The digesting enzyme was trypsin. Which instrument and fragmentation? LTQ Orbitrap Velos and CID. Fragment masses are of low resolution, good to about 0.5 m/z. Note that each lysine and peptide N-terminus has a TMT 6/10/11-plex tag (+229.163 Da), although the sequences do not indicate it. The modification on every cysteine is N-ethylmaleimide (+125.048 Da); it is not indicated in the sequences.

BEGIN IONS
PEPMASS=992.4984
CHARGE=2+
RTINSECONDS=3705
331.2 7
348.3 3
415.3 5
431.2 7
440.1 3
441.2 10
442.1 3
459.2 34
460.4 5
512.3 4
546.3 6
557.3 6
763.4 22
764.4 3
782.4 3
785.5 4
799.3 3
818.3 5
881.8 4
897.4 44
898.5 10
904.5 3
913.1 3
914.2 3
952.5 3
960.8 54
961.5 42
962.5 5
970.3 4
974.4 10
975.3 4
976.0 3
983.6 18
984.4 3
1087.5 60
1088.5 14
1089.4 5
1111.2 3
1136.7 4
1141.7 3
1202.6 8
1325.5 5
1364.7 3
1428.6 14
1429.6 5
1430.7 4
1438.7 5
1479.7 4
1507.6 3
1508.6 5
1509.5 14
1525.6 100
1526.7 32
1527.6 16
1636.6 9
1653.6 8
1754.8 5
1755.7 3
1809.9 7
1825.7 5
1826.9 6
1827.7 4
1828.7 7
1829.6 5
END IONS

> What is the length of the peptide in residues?
It contains 14 residues.

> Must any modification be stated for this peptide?
The answer is no.

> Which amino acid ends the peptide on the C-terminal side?
Arginine (R)

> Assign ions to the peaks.
mz,ion
546.3,y4
974.4,y7
1087.5,y8
1202.6,y9
1428.6,y11
1525.6,y12
763.4,y12²⁺
1653.6,y13
331.2,b1
459.2,b2
782.4,b5
897.4,b6
1325.5,b9
1438.7,b10
1509.5,b11
1809.9,b13
1507.6,y12-H2O
1508.6,y12-NH3
1636.6,y13-NH3
441.2,b2-H2O
431.2,a2
983.6,p-H2O²⁺
898.5,b6 13C
975.3,y7 13C
1088.5,y8 13C
1429.6,y11 13C
1526.7,y12 13C

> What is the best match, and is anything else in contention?
TQPPEDISCIAWNR [confident, 99%]